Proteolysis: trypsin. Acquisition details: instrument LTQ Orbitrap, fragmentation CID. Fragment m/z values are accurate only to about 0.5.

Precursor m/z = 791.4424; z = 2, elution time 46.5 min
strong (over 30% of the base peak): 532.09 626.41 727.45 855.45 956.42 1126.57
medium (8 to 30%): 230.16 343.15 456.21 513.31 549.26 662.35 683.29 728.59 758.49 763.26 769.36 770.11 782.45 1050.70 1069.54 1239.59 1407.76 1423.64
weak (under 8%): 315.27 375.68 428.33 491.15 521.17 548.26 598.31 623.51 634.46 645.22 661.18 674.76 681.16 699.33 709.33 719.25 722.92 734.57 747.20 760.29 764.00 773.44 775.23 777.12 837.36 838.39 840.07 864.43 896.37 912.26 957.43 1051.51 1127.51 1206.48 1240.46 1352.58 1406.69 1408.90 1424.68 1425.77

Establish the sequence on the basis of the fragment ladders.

The precursor ion at m/z 791.4424 carries charge 2+, so its neutral mass is 1580.870 Da.

y ladder, read from the C-terminal end, beginning with water plus a proton (19.018):
y? 532.09: +513.07 = a gap, perhaps K(+229.16) + R
y? 661.18: +129.09 = E
y? 758.49: +97.31 = P
y? 855.45: +96.96 = P
y? 956.42: +100.97 = T
y? 1069.54: +113.12 = L/I
y? 1126.57: +57.03 = G
y? 1239.59: +113.02 = L/I
Spacing between the final y ion and MH+: 342.29 = L/I with the terminal +229.16

Starting from a proton (1.007), the b series reads from the N-terminus:
b1 343.15: +342.14 = L/I with the terminal +229.16
b2 456.21: +113.06 = L/I
b3 513.31: +57.10 = G
b4 626.41: +113.10 = L/I
b5 727.45: +101.04 = T
b? 1050.70: +323.25 = a gap, perhaps H + W
b? 1407.76: +357.06 = possibly K(+229.16)
MH+ minus water minus the last b ion: 156.11 = R

Together the steps give (+229.16)-LLGLTPPE[gap 357.06]R, with each open stretch written as its mass. Leu and Ile weigh the same, so both are written L.

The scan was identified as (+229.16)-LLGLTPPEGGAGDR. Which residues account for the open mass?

GGAGD weighs 357.128, for the gap of 357.06.
Total: 1580.873 Da calculated, 1580.870 Da from the precursor.

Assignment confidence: 0.99
Matched peaks: 315.27 = a1; 343.15 = b1; 428.33 = a2; 456.21 = b2; 513.31 = b3; 532.09 = y6; 626.41 = b4; 661.18 = y7; 727.45 = b5; 728.59 = b5 isotope; 758.49 = y8; 782.45 = p-H2O 2+; 837.36 = y9-H2O; 838.39 = y9-NH3; 855.45 = y9; 956.42 = y10; 957.43 = y10 isotope; 1050.70 = b8; 1069.54 = y11; 1126.57 = y12; 1127.51 = y12 isotope; 1239.59 = y13; 1240.46 = y13 isotope; 1407.76 = b13; 1408.90 = b13 isotope